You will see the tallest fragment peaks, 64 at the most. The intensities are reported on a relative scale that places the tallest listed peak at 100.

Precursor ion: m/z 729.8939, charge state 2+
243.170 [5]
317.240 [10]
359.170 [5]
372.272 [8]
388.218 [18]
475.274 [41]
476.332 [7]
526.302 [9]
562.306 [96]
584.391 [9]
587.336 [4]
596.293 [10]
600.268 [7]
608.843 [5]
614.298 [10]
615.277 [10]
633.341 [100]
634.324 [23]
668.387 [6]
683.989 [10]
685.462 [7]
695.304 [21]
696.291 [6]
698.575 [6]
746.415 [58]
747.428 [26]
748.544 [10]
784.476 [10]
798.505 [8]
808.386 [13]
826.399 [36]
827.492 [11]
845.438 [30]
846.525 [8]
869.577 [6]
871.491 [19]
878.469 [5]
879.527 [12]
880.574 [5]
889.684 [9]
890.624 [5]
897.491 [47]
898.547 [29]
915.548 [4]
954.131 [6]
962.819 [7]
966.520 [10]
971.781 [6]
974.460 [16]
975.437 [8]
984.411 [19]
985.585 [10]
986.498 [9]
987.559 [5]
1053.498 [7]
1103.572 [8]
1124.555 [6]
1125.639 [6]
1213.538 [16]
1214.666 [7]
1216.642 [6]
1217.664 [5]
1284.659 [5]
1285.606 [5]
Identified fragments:
388.22 y4
475.27 y5 +S
562.31 y6 +S
633.34 y7 +A
746.42 y8 +L
1103.57 y11 +EEV
1216.64 y12 +L
608.84 y12²⁺
614.30 b5
897.49 b8 +VLA
1284.66 b13
827.49 y9-H2O
596.29 b5-H2O
966.52 b9-H2O
1124.56 b11-H2O
747.43 y8 13C
1217.66 y12 13C
Candidate sequences:
1) EILEEVLASSAAAR, confident, 99%
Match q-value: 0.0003 | From protein: Trans-sialidase (TCDM_03085, V5DL56)

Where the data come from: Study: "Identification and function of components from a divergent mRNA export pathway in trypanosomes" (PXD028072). The sample material stems from Trypanosoma cruzi Dm28c. The sample: strain: Dm28c; treatment: pull-down bait TcSub2. The protein sample was treated with trypsin for digestion. Instrument of acquisition: LTQ Orbitrap XL ETD.